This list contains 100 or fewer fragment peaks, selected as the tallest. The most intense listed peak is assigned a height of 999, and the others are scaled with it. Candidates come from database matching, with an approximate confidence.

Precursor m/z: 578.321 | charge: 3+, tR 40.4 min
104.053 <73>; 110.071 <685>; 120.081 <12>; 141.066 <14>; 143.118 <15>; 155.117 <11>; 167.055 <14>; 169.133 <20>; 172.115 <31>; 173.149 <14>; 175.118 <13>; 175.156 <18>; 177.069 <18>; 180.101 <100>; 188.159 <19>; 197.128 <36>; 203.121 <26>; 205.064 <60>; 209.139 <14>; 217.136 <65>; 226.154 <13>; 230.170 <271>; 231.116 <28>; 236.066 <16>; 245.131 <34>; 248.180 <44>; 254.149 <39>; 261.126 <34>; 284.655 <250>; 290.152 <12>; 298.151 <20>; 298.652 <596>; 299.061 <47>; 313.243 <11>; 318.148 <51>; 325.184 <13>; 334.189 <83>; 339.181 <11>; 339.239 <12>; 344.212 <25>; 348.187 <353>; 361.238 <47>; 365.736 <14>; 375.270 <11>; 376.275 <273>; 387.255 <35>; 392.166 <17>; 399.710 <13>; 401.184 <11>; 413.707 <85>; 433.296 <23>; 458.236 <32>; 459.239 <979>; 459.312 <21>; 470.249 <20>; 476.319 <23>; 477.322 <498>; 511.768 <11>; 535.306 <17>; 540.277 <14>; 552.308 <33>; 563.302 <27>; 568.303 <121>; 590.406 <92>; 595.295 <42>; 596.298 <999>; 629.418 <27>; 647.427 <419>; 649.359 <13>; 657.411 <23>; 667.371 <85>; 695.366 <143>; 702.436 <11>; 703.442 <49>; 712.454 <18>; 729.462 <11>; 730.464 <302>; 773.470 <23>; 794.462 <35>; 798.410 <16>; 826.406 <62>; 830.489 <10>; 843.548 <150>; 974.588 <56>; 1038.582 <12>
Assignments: 376.275 [y1]; 477.322 [y2]; 590.406 [y3]; 647.427 [y4]; 794.462 [y5]; 1038.582 [y7]; 344.212 [b2]; 459.239 [b3]; 596.298 [b4]; 298.652 [b4++]; 695.366 [b5]; 348.187 [b5++]; 826.406 [b6]; 413.707 [b6++]; 470.249 [b7++]; 459.312 [y2-H2O]; 629.418 [y4-H2O]; 730.464 [y5-CH4SO]; 843.548 [y6-CH4SO]; 974.588 [y7-CH4SO]; 339.181 [b5-H2O++]; 568.303 [a4]; 667.371 [a5]; 798.410 [a6]; 177.069 [int M(ox)G-CO]; 203.121 [int VM-CO]; 205.064 [int M(ox)G]; 217.136 [int ML-CO]; 231.116 [int VM]; 245.131 [int ML]; 261.126 [int LM(ox)]; 318.148 [int LM(ox)G]; 392.166 [int MLM(ox)]; 104.053 [Imm-M]; 110.071 [Imm-H]; 230.170 [tag ion]
First choice: (tmt)-GGDHVMLM(ox)GLTK(tmt)
Reliability: 99%
Modifications: a TMT 6/10/11-plex tag on the N-terminus, oxidation on M8 and a TMT 6/10/11-plex tag on K12
Molecular formula: C69[13C]8H131N17[15N]2O21S2
Monoisotopic mass: 1731.9417 Da
Intensity explained: 83%
Bonds covered: 10 of 11
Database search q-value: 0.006
Observed mass: 1731.941 Da

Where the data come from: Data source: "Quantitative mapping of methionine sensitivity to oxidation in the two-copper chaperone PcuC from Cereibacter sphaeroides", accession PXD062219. The specimen is from Cereibacter sphaeroides. Conditions of this sample: material: purified recombinant protein (PcuC). The digest was prepared with trypsin. Instrument | Q Exactive.